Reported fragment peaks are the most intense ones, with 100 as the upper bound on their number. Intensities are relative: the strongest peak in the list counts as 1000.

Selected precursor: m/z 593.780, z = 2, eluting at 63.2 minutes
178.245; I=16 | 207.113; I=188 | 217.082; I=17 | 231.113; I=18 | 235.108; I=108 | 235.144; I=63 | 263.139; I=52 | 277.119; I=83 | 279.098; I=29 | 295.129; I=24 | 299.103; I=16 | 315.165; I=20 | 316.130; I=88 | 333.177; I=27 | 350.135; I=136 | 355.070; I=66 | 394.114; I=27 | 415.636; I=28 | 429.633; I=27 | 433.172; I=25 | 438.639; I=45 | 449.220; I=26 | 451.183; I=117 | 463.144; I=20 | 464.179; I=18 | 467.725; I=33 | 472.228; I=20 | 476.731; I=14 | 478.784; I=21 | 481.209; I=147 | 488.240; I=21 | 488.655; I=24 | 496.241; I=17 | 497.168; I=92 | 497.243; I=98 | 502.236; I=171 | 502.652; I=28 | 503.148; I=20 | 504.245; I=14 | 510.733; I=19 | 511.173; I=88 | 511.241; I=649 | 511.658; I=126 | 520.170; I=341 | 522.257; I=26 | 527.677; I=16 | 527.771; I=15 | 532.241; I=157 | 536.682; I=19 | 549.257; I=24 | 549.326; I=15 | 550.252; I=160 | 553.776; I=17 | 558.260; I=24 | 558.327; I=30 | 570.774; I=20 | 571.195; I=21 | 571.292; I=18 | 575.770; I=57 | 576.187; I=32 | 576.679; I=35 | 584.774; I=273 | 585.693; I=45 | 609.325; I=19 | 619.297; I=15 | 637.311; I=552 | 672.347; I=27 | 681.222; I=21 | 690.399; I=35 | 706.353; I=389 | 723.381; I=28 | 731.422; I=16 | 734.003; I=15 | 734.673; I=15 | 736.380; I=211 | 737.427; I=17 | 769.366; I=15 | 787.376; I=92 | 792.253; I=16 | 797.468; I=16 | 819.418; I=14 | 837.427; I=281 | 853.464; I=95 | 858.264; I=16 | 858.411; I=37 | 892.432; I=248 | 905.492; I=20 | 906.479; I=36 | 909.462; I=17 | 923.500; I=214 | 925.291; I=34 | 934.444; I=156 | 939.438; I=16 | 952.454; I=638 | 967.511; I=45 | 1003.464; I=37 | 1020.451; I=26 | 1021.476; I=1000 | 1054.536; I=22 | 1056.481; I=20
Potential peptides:
  AYDTVRWEF [0.99]
Chemical formula: C56H75N13O16
Matched intensity: 70%
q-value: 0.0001
Organism: Homo sapiens
Fragment assignments:
1021.476  b8
511.241  b8^2
952.454  y7
637.311  y4
706.353  b6
837.427  y6
584.774  prec-18^2
892.432  b7
736.380  y5
207.113  a2
502.236  b8-18^2
550.252  b5
532.241  b5-18
934.444  y7-18
481.209  y3
350.135  b3
451.183  b4
235.108  b2
316.130  internal WE
277.119  y2-18
1003.464  b8-18
467.725  y7-18^2
279.098  internal YD
522.257  a5
433.172  b4-18
549.257  y8-18^2
558.260  y8^2
295.129  y2
472.228  internal RWE
217.082  internal DT
619.297  y4-18
476.731  y7^2
819.418  y6-18

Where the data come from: The sample was sourced from Homo sapiens. A protease was not used on the sample before the peptides were measured. Fragmentation: CID.